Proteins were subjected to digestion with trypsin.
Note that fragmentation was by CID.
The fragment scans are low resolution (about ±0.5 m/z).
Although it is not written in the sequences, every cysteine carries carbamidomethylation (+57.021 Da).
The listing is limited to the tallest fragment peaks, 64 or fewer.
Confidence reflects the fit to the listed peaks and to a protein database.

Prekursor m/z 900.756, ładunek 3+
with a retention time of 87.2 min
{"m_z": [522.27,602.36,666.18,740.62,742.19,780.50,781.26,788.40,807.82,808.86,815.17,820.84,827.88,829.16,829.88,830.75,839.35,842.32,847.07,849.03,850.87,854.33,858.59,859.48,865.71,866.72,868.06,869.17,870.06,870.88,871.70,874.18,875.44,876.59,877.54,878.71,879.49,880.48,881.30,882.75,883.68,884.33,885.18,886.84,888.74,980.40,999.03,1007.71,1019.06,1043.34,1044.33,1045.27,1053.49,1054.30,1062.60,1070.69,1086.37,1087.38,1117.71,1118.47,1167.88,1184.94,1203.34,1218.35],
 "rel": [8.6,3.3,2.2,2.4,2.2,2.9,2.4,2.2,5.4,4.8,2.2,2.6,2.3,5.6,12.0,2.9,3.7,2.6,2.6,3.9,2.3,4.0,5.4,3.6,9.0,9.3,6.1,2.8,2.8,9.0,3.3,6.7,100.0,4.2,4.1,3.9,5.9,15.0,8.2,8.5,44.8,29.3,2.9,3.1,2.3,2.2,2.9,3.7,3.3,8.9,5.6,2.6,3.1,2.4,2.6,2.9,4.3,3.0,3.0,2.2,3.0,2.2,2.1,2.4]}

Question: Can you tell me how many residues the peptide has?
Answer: Length: 21 residues.

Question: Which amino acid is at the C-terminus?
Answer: Lysine, symbol K.

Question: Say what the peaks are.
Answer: y8 at 1043.34; y8(2+) at 522.27; b13(2+) at 829.88; y8+i at 1044.33

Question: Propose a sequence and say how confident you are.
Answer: [Gln->pyro-Glu]-QLLEQFDKTPWQCPPDSQWWK - firm

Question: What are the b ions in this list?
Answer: b13.

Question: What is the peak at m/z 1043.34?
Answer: m/z 1043.34 represents y8, namely the last 8 residues (PPDSQWWK), charge 1+.

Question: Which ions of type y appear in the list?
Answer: y8.